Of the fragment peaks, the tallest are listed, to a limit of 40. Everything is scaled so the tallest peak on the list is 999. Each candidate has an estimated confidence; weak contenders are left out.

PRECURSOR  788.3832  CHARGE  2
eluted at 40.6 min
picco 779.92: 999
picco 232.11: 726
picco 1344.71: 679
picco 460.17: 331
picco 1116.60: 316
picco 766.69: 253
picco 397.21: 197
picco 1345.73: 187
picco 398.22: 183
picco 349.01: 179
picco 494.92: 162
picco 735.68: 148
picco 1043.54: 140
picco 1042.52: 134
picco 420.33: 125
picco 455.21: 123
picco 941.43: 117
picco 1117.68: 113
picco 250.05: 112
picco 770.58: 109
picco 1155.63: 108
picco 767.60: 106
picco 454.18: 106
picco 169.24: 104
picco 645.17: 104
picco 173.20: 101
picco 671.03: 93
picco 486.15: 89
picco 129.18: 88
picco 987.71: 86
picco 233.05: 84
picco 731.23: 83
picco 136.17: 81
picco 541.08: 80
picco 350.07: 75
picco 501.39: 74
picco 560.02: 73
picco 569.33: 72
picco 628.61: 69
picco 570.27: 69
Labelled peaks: a1+ 129.18, y2+ 232.11, b4+ 460.17, y10+ 987.71, b10-NH3+ 1042.52, y11+ 1116.60, y11+ 13C 1117.68, b13+ 1344.71, b13+ 13C 1345.73
Rank 1: RGMDESQIAAVADGR (probable)
Modifications: none
Elemental formula: C62H106N22O24S
Theoretical neutral mass: 1574.7471 Da
Mass error: +3.0 ppm
Share of listed intensity explained: 38%
Bond coverage: 3 of 14
Observed mass: 1574.752 Da
Order not fixed by the main ion series: R1-D4, S6-D13, G14-R15

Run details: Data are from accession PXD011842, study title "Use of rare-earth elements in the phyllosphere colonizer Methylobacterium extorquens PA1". Organism(s): Methylorubrum extorquens PA1. Recorded for this sample: strain: PA1; material: bacterial cells. Proteolysis was carried out with trypsin. Spectra were acquired by HCD fragmentation; the instrument was Orbitrap Fusion. MS2 resolution: low (0.5 m/z tolerance).